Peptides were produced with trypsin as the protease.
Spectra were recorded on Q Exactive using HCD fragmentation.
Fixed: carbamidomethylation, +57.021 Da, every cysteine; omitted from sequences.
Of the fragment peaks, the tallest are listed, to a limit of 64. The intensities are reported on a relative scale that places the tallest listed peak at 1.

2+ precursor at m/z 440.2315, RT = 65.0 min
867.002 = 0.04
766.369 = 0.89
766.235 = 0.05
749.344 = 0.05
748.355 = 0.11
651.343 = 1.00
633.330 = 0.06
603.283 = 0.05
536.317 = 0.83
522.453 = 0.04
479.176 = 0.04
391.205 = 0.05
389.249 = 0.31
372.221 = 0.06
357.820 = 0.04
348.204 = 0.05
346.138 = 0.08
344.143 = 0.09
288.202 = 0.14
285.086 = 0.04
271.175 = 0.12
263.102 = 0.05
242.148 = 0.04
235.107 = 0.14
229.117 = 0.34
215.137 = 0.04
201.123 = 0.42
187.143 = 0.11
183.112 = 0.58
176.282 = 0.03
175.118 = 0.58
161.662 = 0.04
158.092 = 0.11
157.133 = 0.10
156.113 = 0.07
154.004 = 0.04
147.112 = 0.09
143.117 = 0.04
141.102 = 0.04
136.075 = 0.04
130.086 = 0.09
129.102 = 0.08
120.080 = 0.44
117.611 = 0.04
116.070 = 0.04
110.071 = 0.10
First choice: LDDFTLR
Reliability: high, 99%
Not ruled out: -
Modifications: none; Precursor mass error: -1.5 ppm; Bonds covered: 6 of 6; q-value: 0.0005; Neutral mass: 878.448 Da; Order not shown by the fragments: none
Fragment annotation:
120.08	immonium F
158.09	y1-NH3
175.12	y1
187.14	internal TL-CO
201.12	a2
215.14	internal TL
229.12	b2
235.11	internal DF-CO
263.10	internal DF
271.18	y2-NH3
288.20	y2
344.14	b3
372.22	y3-NH3
389.25	y3
479.18	internal DDFT
536.32	y4
633.33	y5-H2O
651.34	y5
748.36	y6-H2O
749.34	y6-NH3
766.37	y6